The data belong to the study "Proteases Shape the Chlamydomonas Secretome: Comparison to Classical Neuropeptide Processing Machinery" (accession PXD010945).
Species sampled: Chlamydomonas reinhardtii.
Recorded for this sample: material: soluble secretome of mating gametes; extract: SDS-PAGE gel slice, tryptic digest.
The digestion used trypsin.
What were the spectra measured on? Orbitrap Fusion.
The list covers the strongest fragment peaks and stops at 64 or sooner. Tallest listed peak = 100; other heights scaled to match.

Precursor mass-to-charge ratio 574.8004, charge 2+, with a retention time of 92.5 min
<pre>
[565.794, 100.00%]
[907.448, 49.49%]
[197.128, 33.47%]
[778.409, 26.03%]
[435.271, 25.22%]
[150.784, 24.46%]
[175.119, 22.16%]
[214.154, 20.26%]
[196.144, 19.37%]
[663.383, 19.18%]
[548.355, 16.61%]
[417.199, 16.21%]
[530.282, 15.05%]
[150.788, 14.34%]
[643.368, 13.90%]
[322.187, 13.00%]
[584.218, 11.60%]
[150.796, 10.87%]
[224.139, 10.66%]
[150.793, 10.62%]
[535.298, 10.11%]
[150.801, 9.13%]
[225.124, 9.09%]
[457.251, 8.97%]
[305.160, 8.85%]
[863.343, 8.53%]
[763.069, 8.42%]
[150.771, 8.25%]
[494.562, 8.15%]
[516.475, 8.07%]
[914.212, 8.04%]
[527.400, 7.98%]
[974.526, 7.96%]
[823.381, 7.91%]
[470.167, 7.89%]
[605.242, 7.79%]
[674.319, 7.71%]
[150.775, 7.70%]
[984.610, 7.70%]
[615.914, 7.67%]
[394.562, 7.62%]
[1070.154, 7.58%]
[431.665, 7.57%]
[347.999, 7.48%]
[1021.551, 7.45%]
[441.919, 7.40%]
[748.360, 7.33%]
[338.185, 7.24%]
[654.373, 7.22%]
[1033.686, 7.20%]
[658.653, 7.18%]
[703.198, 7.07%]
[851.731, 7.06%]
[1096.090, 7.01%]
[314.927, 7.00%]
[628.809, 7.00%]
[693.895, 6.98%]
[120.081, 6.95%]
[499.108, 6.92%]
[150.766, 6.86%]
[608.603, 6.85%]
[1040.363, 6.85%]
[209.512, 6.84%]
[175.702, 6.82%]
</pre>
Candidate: QLEDDLLFR
Confidence in the match: 0.99
Chemical formula: C51H81N13O17
Mass error: -0.9 ppm
Matched intensity: 42%
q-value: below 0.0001
Organism: Chlamydomonas reinhardtii
Labelled peaks:
y1	175.119
y2	322.187
y3	435.271
y4	548.355
y5	663.383
y6	778.409
y7	907.448
y2-NH3	305.160
b2-H2O	224.139
b2-NH3	225.124
b5-NH3	584.218
a2	214.154
p-H2O++	565.794
immonium F	120.081